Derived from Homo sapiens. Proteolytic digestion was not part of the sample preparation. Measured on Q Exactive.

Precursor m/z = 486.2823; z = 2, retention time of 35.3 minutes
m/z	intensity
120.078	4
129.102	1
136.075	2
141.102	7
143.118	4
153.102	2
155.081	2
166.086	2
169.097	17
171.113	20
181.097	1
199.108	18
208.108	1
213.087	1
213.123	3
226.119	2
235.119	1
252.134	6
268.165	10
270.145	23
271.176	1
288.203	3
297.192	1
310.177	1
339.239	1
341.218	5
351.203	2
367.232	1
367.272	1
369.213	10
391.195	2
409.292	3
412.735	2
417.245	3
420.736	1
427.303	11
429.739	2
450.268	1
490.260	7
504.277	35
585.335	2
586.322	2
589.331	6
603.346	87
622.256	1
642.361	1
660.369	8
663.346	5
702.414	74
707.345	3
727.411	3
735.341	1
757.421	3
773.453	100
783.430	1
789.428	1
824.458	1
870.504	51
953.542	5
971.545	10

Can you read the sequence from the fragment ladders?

In neutral form, the 2+ precursor at m/z 486.2823 has a mass of 970.550 Da.

y ladder (C-terminus first), start = water + proton (19.018):
y2 288.203: +269.185 = a gap that could be L/I + R
y3 417.245: +129.042 = E
y4 504.277: +87.032 = S
y5 603.346: +99.069 = V
y6 702.414: +99.068 = V
y7 773.453: +71.039 = A
y8 870.504: +97.051 = P
Difference between MH+ and the last y ion: 101.05 = T

The b ions, taken from the N-terminus, build up from a proton (1.007):
b2 199.108: +198.101 = a gap that could be P + T
b3 270.145: +71.037 = A
b4 369.213: +99.068 = V

Together the steps give TPAVVSE[269.185 Da], with each open stretch written as its mass.

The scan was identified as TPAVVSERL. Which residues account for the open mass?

269.185 = RL (calculated 269.185)
Total: 970.545 Da calculated, 970.550 Da from the precursor.

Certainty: near certain
Annotated peaks:
288.203 y2 +RL
417.245 y3 +E
504.277 y4 +S
603.346 y5 +V
702.414 y6 +V
773.453 y7 +A
870.504 y8 +P
199.108 b2 +TP
270.145 b3 +A
369.213 b4 +V
420.736 b8^2
271.176 y2-NH3
585.335 y5-H2O
586.322 y5-NH3
181.097 b2-H2O
252.134 b3-H2O
351.203 b4-H2O
450.268 b5-H2O
171.113 a2
341.218 a4
971.545 p
141.102 internal-PA-CO
169.097 internal-PA
268.165 internal-PAV
367.232 internal-PAVV